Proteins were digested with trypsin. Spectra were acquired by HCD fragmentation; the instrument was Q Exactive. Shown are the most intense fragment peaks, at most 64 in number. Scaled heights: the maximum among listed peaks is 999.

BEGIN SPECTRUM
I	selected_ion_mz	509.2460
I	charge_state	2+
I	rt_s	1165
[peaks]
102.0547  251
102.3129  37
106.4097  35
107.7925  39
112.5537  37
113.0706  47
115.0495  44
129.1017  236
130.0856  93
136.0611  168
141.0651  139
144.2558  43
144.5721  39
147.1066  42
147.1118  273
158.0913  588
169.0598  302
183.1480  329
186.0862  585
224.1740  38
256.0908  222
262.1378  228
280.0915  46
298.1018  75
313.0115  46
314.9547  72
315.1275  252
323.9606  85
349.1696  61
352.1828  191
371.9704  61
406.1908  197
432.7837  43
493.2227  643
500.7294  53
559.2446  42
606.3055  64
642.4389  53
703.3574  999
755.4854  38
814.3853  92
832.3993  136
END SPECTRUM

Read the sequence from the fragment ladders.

The uncharged mass of the precursor at m/z 509.2460 (2+) is 1016.477 Da.

y ladder as read from the C-terminus, with water plus a proton (19.018) as the base:
y1 147.1118: +128.0940 = K
y2 262.1378: +115.0260 = D
y3 349.1696: +87.0318 = S
y4 406.1908: +57.0212 = G
y5 493.2227: +87.0319 = S
y6 606.3055: +113.0828 = L/I
y7 703.3574: +97.0519 = P
y8 832.3993: +129.0419 = E
Whole peptide (MH+) minus the last y ion: 185.09 = a gap, perhaps A + N, or G + Q

We read the b series from the N-terminus, starting from a proton (1.007):
b2 186.0862: +185.0789 = a gap, perhaps A + N, or G + Q
b3 315.1275: +129.0413 = E

That gives [gap 185.0789]EPLSGSDK; these steps do not settle the rest. I and L are not distinguished.

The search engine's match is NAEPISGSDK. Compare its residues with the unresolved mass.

Gap 185.0789 -> NA (185.080)
Whole peptide: calculated 1016.477 Da, measured 1016.477.

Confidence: high, 99%
Marked peaks:
102.0547 immonium E
129.1017 y1-H2O
130.0856 y1-NH3
147.1118 y1
158.0913 a2
169.0598 b2-NH3
186.0862 b2
262.1378 y2
298.1018 b3-NH3
315.1275 b3
349.1696 y3
352.1828 y7 2+
406.1908 y4
493.2227 y5
500.7294 precursor-NH3 2+
606.3055 y6
703.3574 y7
814.3853 y8-H2O
832.3993 y8